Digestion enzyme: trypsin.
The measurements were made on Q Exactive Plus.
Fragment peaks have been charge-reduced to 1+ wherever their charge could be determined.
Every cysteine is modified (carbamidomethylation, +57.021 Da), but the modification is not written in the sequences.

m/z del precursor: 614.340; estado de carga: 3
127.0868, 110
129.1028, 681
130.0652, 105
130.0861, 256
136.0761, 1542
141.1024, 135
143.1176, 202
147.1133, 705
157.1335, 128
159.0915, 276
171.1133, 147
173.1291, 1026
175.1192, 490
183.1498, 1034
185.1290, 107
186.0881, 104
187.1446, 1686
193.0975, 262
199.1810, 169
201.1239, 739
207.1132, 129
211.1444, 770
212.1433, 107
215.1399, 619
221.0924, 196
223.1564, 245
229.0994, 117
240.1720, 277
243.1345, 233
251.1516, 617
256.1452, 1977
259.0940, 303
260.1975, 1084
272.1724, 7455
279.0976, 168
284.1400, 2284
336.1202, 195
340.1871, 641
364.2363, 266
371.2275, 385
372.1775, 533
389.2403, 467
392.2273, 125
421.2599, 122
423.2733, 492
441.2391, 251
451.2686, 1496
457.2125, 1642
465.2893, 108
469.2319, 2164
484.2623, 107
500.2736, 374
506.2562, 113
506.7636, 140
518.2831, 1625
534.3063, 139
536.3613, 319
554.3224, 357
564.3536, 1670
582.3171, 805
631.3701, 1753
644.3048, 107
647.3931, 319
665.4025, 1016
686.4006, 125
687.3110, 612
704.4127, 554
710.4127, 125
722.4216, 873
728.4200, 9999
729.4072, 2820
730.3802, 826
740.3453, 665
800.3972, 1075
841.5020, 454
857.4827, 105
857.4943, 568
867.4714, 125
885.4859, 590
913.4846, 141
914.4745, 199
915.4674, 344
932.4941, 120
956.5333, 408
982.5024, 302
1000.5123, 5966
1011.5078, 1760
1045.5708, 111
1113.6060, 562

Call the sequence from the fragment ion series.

A neutral mass of 1839.998 Da follows from the precursor at m/z 614.340 with charge 3+.

The y series is read from the C-terminus and starts from water plus a proton (19.018):
y1 147.1133: +128.0955 = K
y2 260.1975: +113.0842 = L/I
y3 389.2403: +129.0428 = E
y4 518.2831: +129.0428 = E
y5 631.3701: +113.0870 = L/I
y6 728.4200: +97.0499 = P
y7 841.5020: +113.0820 = L/I
y8 956.5333: +115.0313 = D
The whole peptide (MH+) lies 884.47 above the last y ion, matching a gap (residues unknown)

The b-ion series, read from the N-terminus, with a start of 1.007 (one proton):
b2 201.1239: +200.1166 = a gap, perhaps L/I + S, or T + V
b4 451.2686: +250.1447 = a gap, perhaps H + L/I
b5 564.3536: +113.0850 = L/I
b6 665.4025: +101.0489 = T
b7 722.4216: +57.0191 = G
b8 885.4859: +163.0643 = Y
b9 1000.5123: +115.0264 = D
b10 1113.6060: +113.0937 = L/I

Reading, N- to C-terminus: (200.1166 Da)(250.1447 Da)LTGYDLPLEELK (unresolved stretches are given as masses). Read L as L or I.

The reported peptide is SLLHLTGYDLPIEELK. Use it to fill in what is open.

SL accounts for the 200.1166 gap (calc. 200.116).
LH accounts for the 250.1447 gap (calc. 250.143).
Total: 1839.998 Da calculated, 1839.998 Da from the precursor.

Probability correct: 99%
Peak assignments:
147.1133  y1
260.1975  y2
389.2403  y3
518.2831  y4
631.3701  y5
728.4200  y6
841.5020  y7
421.2599  y7^2+
956.5333  y8
201.1239  b2
451.2686  b4
564.3536  b5
665.4025  b6
722.4216  b7
885.4859  b8
1000.5123  b9
1113.6060  b10
129.1028  y1-18
130.0861  y1-17
371.2275  y3-18
500.2736  y4-18
710.4127  y6-18
647.3931  b6-18
704.4127  b7-18
867.4714  b8-18
982.5024  b9-18
173.1291  a2
423.2733  a4
536.3613  a5
857.4943  a8
183.1498  internal-LP-28
187.1446  internal-LT-28
193.0975  internal-GY-28
211.1444  internal-LP
215.1399  internal-LT
221.0924  internal-GY
223.1564  internal-LH-28
243.1345  internal-IE
251.1516  internal-LH
259.0940  internal-EE
279.0976  internal-YD
336.1202  internal-GYD
340.1871  internal-PIE
364.2363  internal-LLH
372.1775  internal-IEE
465.2893  internal-LHLT
469.2319  internal-PIEE
582.3171  internal-PIEEL
136.0761  Y immonium